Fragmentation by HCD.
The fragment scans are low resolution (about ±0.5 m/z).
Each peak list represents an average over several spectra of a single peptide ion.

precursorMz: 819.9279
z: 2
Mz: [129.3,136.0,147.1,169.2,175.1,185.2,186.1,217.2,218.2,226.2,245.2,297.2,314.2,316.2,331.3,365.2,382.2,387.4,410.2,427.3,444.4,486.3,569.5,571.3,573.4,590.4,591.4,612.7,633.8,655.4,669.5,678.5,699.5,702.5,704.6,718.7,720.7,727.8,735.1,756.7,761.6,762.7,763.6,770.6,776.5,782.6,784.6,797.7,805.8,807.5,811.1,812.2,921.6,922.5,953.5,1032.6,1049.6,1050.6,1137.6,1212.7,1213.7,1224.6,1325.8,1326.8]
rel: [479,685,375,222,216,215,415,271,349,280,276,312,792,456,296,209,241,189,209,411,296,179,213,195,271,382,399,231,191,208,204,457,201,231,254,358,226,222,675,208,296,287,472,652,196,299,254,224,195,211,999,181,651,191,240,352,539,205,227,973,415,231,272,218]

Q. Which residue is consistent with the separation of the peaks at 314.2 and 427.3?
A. Difference 113.1, in line with leucine or isoleucine (L/I) (residue mass 113.1).

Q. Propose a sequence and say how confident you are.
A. {"ANQLYQNSEFLLAK": 0.99}

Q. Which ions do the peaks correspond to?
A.
precursor-H2O^2 811.1
y10 1212.7
b3 314.2
Imm-Y 136.0
y8 921.6
y9 1049.6
y10 iso1 1213.7
b2 186.1
b4 427.3
y5 591.4
b5 590.4
y1 147.1
y9-NH3 1032.6
y2 218.2
b3-NH3 297.2
y4 444.4
y3 331.3
y11 1325.8
y5-H2O or b5-NH3 573.4
y13^2 784.6
y6-H2O 702.5
b2-NH3 169.2
y11 iso1 1326.8
y7 807.5
b4-NH3 410.2
y9 iso1 1050.6
y8 iso1 922.5

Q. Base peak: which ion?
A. m/z 811.1 represents precursor-H2O^2, namely the whole peptide after loss of water.

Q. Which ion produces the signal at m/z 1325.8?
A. The annotation at m/z 1325.8 is y11, which stands for the last 11 residues (LYQNSEFLLAK), charge 1+.

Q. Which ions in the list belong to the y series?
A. y1, y2, y3, y4, y5, y7, y8, y9, y10, y11 and y13.